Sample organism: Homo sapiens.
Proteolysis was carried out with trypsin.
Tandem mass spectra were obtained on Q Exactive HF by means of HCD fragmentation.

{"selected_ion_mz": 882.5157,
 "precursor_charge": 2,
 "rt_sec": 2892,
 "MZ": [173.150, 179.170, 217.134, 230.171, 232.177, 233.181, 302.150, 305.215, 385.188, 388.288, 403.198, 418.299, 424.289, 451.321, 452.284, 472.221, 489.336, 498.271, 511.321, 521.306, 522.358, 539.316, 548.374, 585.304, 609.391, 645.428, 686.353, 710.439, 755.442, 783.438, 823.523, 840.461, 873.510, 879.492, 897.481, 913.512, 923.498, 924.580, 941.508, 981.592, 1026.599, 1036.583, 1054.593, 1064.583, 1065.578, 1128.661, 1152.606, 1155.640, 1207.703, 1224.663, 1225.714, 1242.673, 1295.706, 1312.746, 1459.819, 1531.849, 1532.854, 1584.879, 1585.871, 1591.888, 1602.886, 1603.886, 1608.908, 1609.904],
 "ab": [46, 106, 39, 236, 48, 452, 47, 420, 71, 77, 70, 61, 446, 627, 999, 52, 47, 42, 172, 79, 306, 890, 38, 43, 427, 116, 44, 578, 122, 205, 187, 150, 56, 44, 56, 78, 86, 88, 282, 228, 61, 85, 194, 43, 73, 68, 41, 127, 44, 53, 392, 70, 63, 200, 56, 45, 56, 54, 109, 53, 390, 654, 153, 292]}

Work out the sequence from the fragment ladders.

The precursor, m/z 882.5157 with charge state 2+, has neutral mass 1763.017 Da.

y series, C-terminal residue first, counted from water plus a proton (19.018):
y1 451.321: +432.303 = K(+304.21)
y2 522.358: +71.037 = A
y3 609.391: +87.033 = S
y4 710.439: +101.048 = T
y5 823.523: +113.084 = L/I
y6 924.580: +101.057 = T
y7 981.592: +57.012 = G
y8 1128.661: +147.069 = F
y9 1225.714: +97.053 = P
y10 1312.746: +87.032 = S
From the last y ion to the whole peptide (MH+): 451.28 = F with the terminal +304.21

With a proton (1.007) as the starting point, the b ladder from the N-terminus reads:
b1 452.284: +451.277 = F with the terminal +304.21
b2 539.316: +87.032 = S
b4 783.438: +244.122 = maybe F + P, or L/I + M; order not shown
b5 840.461: +57.023 = G
b6 941.508: +101.047 = T
b7 1054.593: +113.085 = L/I
b8 1155.640: +101.047 = T
b9 1242.673: +87.033 = S
The whole peptide (MH+ - H2O) lies 503.34 above the last b ion, matching maybe A + K(+304.21); order not shown

The assignment is (+304.21)-FSPFGTITSAK(+304.21), and calculation gives its mass as 1763.011 Da. Telling L from I takes more than these masses.

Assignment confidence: 0.99
Ions assigned: y1 = 451.32, y2 = 522.36, y3 = 609.39, y4 = 710.44, y5 = 823.52, y6 = 924.58, y7 = 981.59, y8 = 1128.66, y9 = 1225.71, y10 = 1312.75, b1 = 452.28, b2 = 539.32, b4 = 783.44, b5 = 840.46, b6 = 941.51, b7 = 1054.59, b8 = 1155.64, b9 = 1242.67, y9-H2O = 1207.70, b2-H2O = 521.31, b6-H2O = 923.50, b7-H2O = 1036.58, b9-H2O = 1224.66, b10-H2O = 1295.71, a1 = 424.29, a2 = 511.32, a4 = 755.44, a6 = 913.51, a7 = 1026.60, precursor-H2O++ = 873.51, int(PFG) = 302.15, int(PFGT) = 403.20, intact tag = 305.22